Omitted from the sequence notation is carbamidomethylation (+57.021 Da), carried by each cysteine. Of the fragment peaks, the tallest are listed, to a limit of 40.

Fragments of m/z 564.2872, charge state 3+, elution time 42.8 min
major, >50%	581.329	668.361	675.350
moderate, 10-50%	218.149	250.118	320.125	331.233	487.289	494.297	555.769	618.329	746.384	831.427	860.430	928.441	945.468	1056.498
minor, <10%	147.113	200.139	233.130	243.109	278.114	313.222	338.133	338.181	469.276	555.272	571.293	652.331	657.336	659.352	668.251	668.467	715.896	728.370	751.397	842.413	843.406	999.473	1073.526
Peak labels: y1 at 147.113, y2 at 218.149, y3 at 331.233, y4 at 494.297, y5 at 581.329, y6 at 668.361, y7 at 831.427, y8 at 945.468, y10 at 1073.526, b2 at 200.139, b3 at 313.222, b5 at 487.289, b6 at 618.329, b7 at 675.350, b7++ at 338.181, b8 at 746.384, b9 at 860.430, b11++ at 555.769, y8-NH3 at 928.441, y9-NH3 at 999.473, y10-NH3 at 1056.498, b5-H2O at 469.276, b7-H2O at 657.336, b8-H2O at 728.370, b9-H2O at 842.413, b9-NH3 at 843.406, internal GAN at 243.109, internal NY-CO at 250.118, internal NY at 278.114, internal YSS-H2O at 320.125, internal YSS at 338.133
Ranked matches:
1. KALSSMGANYSSYLAK, 99%
Mods: none; Molecular formula: C74H119N19O24S; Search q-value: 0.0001; Taxon: Mus musculus; Neutral mass: 1689.840 Da

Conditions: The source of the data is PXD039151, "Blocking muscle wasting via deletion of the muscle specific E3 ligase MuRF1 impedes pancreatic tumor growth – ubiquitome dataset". Sampled organism(s): Mus musculus. Experimental condition: material: tibialis anterior muscle (pooled); extract: diGly (K-ε-GG) ubiquitin remnant peptide enrichment. The digesting enzyme was trypsin. Instrument used: Orbitrap Fusion Lumos. Fragmentation used: HCD.